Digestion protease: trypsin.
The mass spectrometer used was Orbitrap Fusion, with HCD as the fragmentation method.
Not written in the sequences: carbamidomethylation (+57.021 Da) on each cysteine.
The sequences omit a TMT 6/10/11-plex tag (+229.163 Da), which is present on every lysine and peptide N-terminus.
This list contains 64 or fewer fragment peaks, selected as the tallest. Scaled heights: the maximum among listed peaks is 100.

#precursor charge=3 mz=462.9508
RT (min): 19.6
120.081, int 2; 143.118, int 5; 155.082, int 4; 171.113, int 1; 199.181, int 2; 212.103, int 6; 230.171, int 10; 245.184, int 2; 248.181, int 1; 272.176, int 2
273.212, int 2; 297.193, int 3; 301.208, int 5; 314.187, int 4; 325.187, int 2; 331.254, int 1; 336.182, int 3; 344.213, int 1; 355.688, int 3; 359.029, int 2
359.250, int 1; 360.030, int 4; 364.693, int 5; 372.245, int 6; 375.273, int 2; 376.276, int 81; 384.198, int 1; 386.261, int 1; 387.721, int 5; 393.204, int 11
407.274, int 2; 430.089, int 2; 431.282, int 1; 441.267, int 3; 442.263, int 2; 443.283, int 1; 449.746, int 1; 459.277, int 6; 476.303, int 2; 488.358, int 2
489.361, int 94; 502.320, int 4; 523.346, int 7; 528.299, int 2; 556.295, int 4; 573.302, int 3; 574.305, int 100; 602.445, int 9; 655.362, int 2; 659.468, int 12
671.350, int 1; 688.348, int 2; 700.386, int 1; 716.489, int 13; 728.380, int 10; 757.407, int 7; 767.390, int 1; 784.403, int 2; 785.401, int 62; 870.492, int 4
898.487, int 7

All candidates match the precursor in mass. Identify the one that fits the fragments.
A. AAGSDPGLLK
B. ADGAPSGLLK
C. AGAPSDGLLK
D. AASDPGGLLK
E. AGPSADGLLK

Best fit: D
Matches among the b and y ions: 10 for A, 9 for B, 9 for C, 14 for D and 9 for E.

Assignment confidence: 99%
Peak labels:
internal GL-CO 143.118
internal PG 155.082
internal GL 171.113
internal PGG 212.103
intact tag 230.171
y2^2 245.184
a1 273.212
b1 301.208
internal PGGL 325.187
y1-NH3 359.250
b2 372.245
y1 376.276
y6^2 407.274
a3 431.282
b3-H2O 441.267
b3 459.277
y2 489.361
b4-H2O 556.295
b4 574.305
y3 602.445
y4 659.468
a6 700.386
y5 716.489
b6 728.380
a7 757.407
b7-H2O 767.390
b7 785.401
a8 870.492
b8 898.487